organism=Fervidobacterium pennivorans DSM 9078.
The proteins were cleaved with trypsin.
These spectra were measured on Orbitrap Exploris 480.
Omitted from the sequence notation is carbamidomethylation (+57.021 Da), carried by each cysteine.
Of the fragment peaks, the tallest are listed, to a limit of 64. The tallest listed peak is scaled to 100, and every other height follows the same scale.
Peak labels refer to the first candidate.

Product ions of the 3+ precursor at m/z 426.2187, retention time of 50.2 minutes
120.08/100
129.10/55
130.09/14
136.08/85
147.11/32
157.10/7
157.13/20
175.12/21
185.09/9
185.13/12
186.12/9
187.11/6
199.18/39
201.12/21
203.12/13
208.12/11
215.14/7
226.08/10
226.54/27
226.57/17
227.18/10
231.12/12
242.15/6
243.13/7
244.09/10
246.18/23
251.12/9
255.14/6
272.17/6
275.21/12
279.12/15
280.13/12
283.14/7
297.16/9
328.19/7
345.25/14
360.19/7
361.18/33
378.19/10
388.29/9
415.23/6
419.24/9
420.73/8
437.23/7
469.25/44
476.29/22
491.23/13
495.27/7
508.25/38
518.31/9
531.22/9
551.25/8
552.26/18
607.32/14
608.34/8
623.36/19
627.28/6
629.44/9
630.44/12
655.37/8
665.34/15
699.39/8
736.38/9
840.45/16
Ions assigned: 120.08 F immonium; 136.08 Y immonium; 129.10 y1-H2O; 147.11 y1; 246.18 y2; 476.29 y4; 623.36 y5; 130.09 y1-NH3; 345.25 y3; 491.23 b5; 378.19 internal FMV; 186.12 b2; 360.19 b4; 255.14 b3-H2O
Proposed sequence: GKSSMYFMVVK, near certain, 99%
Mods: none
Chemical formula: C58H93N13O15S2
Calculated mass: 1275.6356 Da
Intensity explained: 39%
Bond coverage: 8 of 10
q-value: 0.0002
Taxon: Fervidobacterium pennivorans
Precursor neutral mass: 1275.634 Da